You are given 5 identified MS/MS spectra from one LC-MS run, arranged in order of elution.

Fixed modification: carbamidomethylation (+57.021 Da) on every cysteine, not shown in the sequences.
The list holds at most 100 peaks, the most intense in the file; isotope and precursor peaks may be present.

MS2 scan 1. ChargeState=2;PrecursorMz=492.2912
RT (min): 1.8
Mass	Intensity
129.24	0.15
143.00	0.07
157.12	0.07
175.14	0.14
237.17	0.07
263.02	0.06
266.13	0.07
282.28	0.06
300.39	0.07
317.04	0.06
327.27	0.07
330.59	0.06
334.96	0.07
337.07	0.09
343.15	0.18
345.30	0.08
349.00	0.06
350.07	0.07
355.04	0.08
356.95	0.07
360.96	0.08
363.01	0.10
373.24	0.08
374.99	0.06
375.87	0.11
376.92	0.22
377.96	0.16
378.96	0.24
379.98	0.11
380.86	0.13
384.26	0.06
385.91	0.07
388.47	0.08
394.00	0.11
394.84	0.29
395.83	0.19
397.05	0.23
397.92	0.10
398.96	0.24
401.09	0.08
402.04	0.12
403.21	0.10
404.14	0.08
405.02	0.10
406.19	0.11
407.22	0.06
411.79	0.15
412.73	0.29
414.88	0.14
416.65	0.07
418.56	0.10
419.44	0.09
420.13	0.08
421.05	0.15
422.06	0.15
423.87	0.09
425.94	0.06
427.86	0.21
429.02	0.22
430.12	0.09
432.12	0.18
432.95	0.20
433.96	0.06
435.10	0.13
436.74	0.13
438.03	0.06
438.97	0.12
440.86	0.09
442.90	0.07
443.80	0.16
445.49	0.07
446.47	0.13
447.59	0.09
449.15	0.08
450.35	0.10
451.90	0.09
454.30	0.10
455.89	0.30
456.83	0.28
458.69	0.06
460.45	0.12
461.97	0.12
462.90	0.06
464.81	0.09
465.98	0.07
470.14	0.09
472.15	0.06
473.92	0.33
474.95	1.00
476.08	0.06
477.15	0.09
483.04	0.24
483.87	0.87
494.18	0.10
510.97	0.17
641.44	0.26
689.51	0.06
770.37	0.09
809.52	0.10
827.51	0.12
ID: RADGKPIAR [0.95]
Modified residues: none; From protein: Contactin-4 (CNTN4, Q8IWV2); Protein positions: 261-269; Stretches of unproven order: G4-K5, P6-A8
Fragment ions: y1 = 175.14, y4 = 455.89, y6 = 641.44, y7(2+) = 378.96, y8 = 827.51, b3 = 343.15, b8 = 809.52, y1-H2O = 157.12, a1 = 129.24

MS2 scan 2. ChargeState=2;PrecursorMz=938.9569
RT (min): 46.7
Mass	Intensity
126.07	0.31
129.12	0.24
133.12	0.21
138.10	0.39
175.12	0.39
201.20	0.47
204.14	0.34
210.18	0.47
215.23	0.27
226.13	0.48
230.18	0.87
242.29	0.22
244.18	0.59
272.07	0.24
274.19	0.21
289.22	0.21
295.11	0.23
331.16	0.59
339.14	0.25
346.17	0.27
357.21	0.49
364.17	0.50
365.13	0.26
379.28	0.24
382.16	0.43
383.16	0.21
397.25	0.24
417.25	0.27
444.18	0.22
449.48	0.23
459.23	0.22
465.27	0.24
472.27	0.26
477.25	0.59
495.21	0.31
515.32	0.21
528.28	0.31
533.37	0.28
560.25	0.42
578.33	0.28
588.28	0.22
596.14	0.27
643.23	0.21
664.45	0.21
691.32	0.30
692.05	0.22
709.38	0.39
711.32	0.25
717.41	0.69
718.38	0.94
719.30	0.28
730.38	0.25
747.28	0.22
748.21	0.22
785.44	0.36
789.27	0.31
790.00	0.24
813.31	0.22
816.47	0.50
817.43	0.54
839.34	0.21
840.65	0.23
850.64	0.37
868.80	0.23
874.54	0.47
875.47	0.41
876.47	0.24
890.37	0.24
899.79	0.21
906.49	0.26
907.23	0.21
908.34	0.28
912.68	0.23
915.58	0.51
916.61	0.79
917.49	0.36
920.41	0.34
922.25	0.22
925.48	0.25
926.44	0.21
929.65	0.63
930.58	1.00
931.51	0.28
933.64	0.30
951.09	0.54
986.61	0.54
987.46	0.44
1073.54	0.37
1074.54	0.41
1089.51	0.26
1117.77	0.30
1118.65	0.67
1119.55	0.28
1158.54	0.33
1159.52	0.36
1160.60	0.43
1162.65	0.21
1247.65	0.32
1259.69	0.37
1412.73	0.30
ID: VSADSQGGRAGSSSPSSALR [0.90]
Modified residues: none; From protein: Uncharacterized protein FLJ30774 (Q96NJ1); Protein positions: 78-97; Stretches of unproven order: V1-S5, G7-G11, S16-L19
Fragment ions: y1 = 175.12, y5 = 533.37, y7 = 717.41, y15(2+) = 709.38, b6 = 588.28, b11 = 986.61, b12 = 1073.54, b13 = 1160.60, b14 = 1247.65, y5-H2O = 515.32, b9-H2O = 840.65, a3 = 230.18, b11 M+1 = 987.46

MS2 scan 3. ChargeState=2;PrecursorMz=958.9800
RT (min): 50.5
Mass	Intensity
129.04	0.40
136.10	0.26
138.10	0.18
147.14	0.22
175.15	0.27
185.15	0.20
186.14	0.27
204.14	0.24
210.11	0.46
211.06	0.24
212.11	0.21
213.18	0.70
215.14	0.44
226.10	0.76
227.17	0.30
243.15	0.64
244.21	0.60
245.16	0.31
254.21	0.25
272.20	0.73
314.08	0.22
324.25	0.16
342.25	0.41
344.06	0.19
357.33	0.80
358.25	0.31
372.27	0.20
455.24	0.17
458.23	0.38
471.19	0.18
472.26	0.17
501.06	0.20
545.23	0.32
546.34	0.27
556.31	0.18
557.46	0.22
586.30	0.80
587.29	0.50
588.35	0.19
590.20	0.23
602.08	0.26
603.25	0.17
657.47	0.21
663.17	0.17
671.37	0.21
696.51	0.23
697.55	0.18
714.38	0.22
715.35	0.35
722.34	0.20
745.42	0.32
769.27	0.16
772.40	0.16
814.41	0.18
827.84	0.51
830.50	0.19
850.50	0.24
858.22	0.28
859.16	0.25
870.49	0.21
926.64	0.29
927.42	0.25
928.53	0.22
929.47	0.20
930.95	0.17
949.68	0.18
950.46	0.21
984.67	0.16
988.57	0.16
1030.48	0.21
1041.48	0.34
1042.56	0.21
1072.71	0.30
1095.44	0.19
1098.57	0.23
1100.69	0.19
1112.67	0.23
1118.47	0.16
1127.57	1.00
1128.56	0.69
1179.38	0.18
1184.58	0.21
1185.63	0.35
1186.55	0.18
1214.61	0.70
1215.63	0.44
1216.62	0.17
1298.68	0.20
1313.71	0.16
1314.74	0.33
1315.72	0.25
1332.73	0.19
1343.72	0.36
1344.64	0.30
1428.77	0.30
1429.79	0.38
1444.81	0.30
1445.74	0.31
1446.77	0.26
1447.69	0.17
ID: RKGFNEGLWEIDNNPK [0.99]
Modified residues: none; From protein: PC4 and SFRS1-interacting protein (PSIP1, O75475); Protein positions: 74-89; Stretches of unproven order: R1-G3, L8-D12
Fragment ions: y1 = 147.14, y2 = 244.21, y3 = 358.25, y9 = 1128.56, y10 = 1185.63, y11 = 1314.74, y12 = 1428.77, b3 = 342.25, b12 = 1445.74, y2-H2O = 226.10, y4-NH3 = 455.24, b3-H2O = 324.25, b5-NH3 = 586.30, b6-H2O = 714.38, b7-NH3 = 772.40, b11-NH3 = 1313.71, a1 or y1-H2O = 129.04, y4 or b4-NH3 = 472.26, y10 M+1 = 1186.55, y11 M+1 = 1315.72, b12 M+1 = 1446.77

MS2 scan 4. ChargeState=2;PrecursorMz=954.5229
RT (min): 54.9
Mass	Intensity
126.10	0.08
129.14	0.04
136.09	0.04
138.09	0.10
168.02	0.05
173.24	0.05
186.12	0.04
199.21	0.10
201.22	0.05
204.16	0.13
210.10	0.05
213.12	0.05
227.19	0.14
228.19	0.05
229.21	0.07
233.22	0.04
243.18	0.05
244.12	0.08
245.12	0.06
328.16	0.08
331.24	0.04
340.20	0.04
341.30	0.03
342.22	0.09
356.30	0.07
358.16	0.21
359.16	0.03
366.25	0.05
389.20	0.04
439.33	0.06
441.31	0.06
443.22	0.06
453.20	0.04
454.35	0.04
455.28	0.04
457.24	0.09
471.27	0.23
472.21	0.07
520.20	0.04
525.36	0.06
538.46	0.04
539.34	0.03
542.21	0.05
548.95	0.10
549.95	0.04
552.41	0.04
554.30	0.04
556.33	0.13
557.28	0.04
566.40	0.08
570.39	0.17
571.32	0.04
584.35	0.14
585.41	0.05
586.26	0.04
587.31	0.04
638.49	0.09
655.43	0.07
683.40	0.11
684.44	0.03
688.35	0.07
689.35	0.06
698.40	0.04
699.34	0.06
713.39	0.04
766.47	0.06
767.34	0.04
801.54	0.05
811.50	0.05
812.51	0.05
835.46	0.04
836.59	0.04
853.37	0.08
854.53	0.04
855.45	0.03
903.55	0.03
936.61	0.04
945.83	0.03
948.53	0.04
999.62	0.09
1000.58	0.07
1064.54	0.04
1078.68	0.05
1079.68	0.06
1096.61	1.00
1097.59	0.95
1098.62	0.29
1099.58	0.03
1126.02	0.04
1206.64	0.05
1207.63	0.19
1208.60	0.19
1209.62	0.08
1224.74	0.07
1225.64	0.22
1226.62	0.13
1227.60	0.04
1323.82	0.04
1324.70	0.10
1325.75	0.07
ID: LLEDLVQPPTITQQSPK selected as M+1 [0.90]
Modified residues: none; Stretches of unproven order: P9-T10, P16-K17
Fragment ions: y2 = 244.12, y3 = 331.24, y5 = 587.31, y6 = 688.35, y7 = 801.54, y9 = 999.62, y10 = 1096.61, y10(2+) = 548.95, y11 = 1224.74, y12 = 1323.82, b2 = 227.19, b3 = 356.30, b4 = 471.27, b5 = 584.35, b6 = 683.40, b7 = 811.50, y1-H2O = 129.14, y4-H2O = 441.31, y5-NH3 = 570.39, y10-NH3 = 1079.68, y11-H2O = 1206.64, y11-NH3 = 1207.63, b4-H2O = 453.20, b5-H2O = 566.40, a2 = 199.21, a3 = 328.16, a4 = 443.22, a5 = 556.33, a6 = 655.43, b4 M+1 = 472.21, y5-NH3 M+1 = 571.32, b5 M+1 = 585.41, b6 M+1 = 684.44, y9 M+1 = 1000.58

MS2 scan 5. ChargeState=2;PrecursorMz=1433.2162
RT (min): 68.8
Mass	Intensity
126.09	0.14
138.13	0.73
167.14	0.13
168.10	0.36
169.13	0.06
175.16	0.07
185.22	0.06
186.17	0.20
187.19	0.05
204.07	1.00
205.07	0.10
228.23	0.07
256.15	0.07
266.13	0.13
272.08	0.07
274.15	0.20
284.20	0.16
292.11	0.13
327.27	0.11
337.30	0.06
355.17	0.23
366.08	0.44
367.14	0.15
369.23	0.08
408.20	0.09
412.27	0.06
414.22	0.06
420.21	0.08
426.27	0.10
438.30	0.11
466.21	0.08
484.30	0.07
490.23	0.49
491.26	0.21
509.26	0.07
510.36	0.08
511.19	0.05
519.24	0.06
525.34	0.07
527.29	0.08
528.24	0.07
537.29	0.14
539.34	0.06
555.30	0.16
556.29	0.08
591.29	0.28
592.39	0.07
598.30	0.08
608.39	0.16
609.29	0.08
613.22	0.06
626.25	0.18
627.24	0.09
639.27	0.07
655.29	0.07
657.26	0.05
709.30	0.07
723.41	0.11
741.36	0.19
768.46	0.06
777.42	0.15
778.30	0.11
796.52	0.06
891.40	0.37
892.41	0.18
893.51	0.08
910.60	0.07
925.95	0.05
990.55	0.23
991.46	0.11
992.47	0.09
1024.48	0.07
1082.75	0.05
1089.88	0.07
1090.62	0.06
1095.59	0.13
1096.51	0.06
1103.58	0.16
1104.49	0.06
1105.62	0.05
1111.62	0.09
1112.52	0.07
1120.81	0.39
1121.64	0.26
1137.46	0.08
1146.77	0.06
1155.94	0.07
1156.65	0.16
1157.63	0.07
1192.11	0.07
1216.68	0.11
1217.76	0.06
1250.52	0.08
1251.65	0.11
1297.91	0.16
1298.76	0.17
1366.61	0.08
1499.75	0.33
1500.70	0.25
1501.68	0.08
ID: EAAPSVAPSGLSGGGGAPGELIVNWTPMSR [0.90]
Modified residues: none; From protein: Contactin-2 (CNTN2, Q02246); Protein positions: 707-736; Stretches of unproven order: E1-A3, S5-V6, S9-A17, P18-E20, P27-S29
Fragment ions: y1 = 175.16, y4 = 490.23, y5 = 591.29, y6 = 777.42, y7 = 891.40, y8 = 990.55, y9 = 1103.58, y10 = 1216.68, y13 = 1499.75, y23(2+) = 1120.81, y27(2+) = 1297.91, b3 = 272.08, b4 = 369.23, b6 = 555.30, b7 = 626.25, b8 = 723.41, b17 = 1366.61, b5-H2O = 438.30, b6-H2O = 537.29, b7-H2O = 608.39, a6 = 527.29, a7 = 598.30, y4 M+1 = 491.26, b6 M+1 = 556.29, y5 M+1 = 592.39, b7-H2O M+1 = 609.29, b7 M+1 = 627.24, y7 M+1 = 892.41, y8 M+1 = 991.46, y9 M+1 = 1104.49, y10 M+1 = 1217.76, y13 M+1 = 1500.70

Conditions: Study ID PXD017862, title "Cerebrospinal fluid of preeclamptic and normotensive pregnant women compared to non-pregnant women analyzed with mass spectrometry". Sample organism: Homo sapiens. CSF (1 mL) taken before anesthetic administration, centrifuged within one hour, stored at -80 °C; label-free LC-MS/MS on an Orbitrap Fusion Lumos. Sample conditions: material: cerebrospinal fluid; clinical group: preeclampsia. The protein sample was treated with trypsin for digestion. Instrument used: Orbitrap Fusion Lumos. The fragment scans are low resolution (about ±0.5 m/z).